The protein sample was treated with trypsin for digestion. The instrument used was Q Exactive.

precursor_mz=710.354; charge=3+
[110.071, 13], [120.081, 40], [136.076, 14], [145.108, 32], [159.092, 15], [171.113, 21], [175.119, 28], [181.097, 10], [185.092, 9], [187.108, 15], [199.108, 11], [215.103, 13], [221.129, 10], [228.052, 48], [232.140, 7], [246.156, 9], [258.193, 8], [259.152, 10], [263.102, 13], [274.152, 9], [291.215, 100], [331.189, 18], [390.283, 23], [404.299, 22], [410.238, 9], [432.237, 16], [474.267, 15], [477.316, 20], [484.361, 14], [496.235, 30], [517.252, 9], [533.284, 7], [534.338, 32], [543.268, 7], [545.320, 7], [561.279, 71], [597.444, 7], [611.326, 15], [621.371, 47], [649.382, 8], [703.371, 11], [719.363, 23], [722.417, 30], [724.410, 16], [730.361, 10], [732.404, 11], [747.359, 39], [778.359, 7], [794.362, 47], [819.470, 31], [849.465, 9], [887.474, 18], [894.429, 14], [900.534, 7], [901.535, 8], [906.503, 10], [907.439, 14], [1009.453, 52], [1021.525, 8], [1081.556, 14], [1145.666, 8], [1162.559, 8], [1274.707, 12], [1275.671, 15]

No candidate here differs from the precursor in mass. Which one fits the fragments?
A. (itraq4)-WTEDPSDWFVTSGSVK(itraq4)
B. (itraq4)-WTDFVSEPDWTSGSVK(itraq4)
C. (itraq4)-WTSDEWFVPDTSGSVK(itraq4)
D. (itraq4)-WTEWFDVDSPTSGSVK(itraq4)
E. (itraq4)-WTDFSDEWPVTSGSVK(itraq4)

Choice D, (itraq4)-WTEWFDVDSPTSGSVK(itraq4).

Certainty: 0.99
Fragment annotation: 291.215 [y1], 390.283 [y2], 477.316 [y3], 534.338 [y4], 621.371 [y5], 722.417 [y6], 819.470 [y7], 410.238 [y7(2+)], 906.503 [y8], 1021.525 [y9], 331.189 [b1], 432.237 [b2], 561.279 [b3], 747.359 [b4], 894.429 [b5], 1009.453 [b6], 543.268 [b3-H2O], 533.284 [a3], 719.363 [a4], 171.113 [PT-CO internal], 181.097 [PT-H2O internal], 185.092 [SP internal], 187.108 [SV internal], 199.108 [PT internal], 215.103 [DV internal], 263.102 [FD internal], 120.081 [imm(F)], 159.092 [imm(W)], 145.108 [tag ion]